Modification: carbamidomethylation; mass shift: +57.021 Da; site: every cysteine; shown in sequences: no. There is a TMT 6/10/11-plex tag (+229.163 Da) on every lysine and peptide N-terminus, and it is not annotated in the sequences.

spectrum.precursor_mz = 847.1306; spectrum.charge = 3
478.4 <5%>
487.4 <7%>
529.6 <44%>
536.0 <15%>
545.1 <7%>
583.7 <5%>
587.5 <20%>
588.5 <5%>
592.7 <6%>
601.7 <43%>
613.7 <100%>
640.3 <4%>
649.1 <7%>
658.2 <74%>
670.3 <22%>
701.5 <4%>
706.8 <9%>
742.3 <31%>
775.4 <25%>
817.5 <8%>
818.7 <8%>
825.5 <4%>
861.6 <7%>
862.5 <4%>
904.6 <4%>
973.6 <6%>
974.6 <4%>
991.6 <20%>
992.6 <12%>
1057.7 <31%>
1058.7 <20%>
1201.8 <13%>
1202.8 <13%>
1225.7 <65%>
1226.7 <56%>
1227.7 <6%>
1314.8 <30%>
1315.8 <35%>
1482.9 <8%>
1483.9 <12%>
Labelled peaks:
y9^2	613.7
b11^2	658.2
y9	1225.7
y9 M+1	1226.7
y7^2	529.6
b10^2	601.7
b13^2	742.3
y7	1057.7
b11	1314.8
y12^2	775.4
y10^2	670.3
y3	587.5
b8	991.6
y7 M+1	1058.7
b10	1201.8
b8 M+1	992.6
b12^2	706.8
b6	817.5
y13^2	818.7
b13	1482.9
b3	487.4
b9^2	545.1
b11-H2O^2	649.1
y5	861.6
b8-H2O	973.6
y3 M+1	588.5
b7	904.6
y4	701.5
y5 M+1	862.5
b8-H2O M+1	974.6
ID: GLSSGWSSPLLPAPVCNPNK (near certain)
Modifications: only the fixed ones; Calculated mass: 2538.3670 Da; Mass error: +1.2 ppm; Intensity explained: 87%; Bonds covered: 12 of 19; Species: Homo sapiens

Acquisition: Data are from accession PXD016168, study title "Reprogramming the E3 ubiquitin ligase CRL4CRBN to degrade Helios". The sample comes from Homo sapiens. The sample: run type: fraction series; strain: Jurkat; material: cells; health: T-cell acute lymphoblastic leukemia cell line; time: 4 hours; tmt channels: vehicle (DMSO) x3, ALV1 1 µM, ALV2 1 µM; fraction: 11. Peptides were produced with trypsin as the protease. The instrument was Orbitrap Fusion Lumos, and the fragmentation method was CID. MS2 resolution: low (0.5 m/z tolerance).